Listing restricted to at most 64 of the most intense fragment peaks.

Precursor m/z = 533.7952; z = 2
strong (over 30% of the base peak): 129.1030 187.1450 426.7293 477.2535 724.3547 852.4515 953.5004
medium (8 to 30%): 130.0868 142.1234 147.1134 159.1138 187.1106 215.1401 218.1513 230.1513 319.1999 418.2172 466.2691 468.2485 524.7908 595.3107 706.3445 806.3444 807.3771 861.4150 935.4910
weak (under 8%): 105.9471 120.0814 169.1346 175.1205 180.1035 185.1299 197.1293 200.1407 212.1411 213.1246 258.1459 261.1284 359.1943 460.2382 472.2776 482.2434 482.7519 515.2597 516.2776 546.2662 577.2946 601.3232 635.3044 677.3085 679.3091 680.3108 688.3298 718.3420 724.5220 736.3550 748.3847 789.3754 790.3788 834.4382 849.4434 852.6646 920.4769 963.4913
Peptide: ITKEEFTAK 99%
Modifications: none
Elemental formula: C48H79N11O16
Theoretical neutral mass: 1065.5706 Da
Intensity explained: 83%
Source protein: Calcium-binding protein (C3Y92_19120, A0A4P6HQY9)
Residues whose order the peaks leave open: none
Interpreted peaks:
| m/z | ion |
|---|---|
| 147.1134 | y1+ |
| 218.1513 | y2+ |
| 319.1999 | y3+ |
| 466.2691 | y4+ |
| 595.3107 | y5+ |
| 724.3547 | y6+ |
| 852.4515 | y7+ |
| 426.7293 | y7++ |
| 953.5004 | y8+ |
| 477.2535 | y8++ |
| 215.1401 | b2+ |
| 472.2776 | b4+ |
| 601.3232 | b5+ |
| 748.3847 | b6+ |
| 849.4434 | b7+ |
| 920.4769 | b8+ |
| 129.1030 | y1-H2O+ |
| 130.0868 | y1-NH3+ |
| 200.1407 | y2-H2O+ |
| 706.3445 | y6-H2O+ |
| 834.4382 | y7-H2O+ |
| 418.2172 | y7-NH3++ |
| 935.4910 | y8-H2O+ |
| 468.2485 | y8-H2O++ |
| 197.1293 | b2-H2O+ |
| 187.1450 | a2+ |
| 524.7908 | precursor-H2O++ |
| 212.1411 | internal-TK-H2O |
| 230.1513 | internal-TK |
| 258.1459 | internal-KE |
| 359.1943 | internal-TKE |
| 120.0814 | F immonium |

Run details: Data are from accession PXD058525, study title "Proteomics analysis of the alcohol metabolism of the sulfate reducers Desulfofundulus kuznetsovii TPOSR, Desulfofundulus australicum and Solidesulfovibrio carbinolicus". Sample details: material: cells; genotype: wild type; treatment: electron donor: ethanol; dose: 20 mM; medium: sulfate basal medium with cobalt and vitamin B12; time: mid-exponential phase. Cleaved with trypsin. Fragmentation was carried out by HCD, with Orbitrap Exploris 480 as the instrument.